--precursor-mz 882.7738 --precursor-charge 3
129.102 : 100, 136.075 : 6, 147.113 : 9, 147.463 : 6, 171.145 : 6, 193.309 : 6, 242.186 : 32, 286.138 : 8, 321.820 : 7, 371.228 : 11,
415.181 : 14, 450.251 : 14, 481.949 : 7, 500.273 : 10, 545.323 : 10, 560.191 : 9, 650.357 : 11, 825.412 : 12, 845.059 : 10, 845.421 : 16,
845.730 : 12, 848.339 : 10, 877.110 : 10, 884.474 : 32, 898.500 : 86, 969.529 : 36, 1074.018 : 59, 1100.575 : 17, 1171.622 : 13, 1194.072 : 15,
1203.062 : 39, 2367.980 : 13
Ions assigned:
* 129.102 = y1-H2O
* 898.500 = y8
* 1074.018 = y19++
* 1203.062 = y21++
* 969.529 = y9
* 242.186 = b2
* 1100.575 = y10
* 845.421 = y15-NH3++
* 1194.072 = y21-H2O++
* 1171.622 = y11
* 371.228 = b3
* 650.357 = y12++
* 545.323 = y5
* 500.273 = b4
* 147.113 = y1
* 136.075 = imm Y
Hits: {"IKEEPLDDEYDKAMAPQQGLLDK": "fairly confident, 90%"}
Modified residues: none
Calculated monoisotopic mass: 2645.2894 Da
Intensity explained: 73%
Bond coverage: 10 of 22
Protein: Zinc finger MYM-type protein 4 (ZMYM4, Q5VZL5)
Taxon: Homo sapiens
Order not shown by the fragments: I1-K2, P5-D11, P16-Q18, G19-D22

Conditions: The sample was sourced from Homo sapiens. Digestion enzyme: trypsin. The data were collected using HCD fragmentation.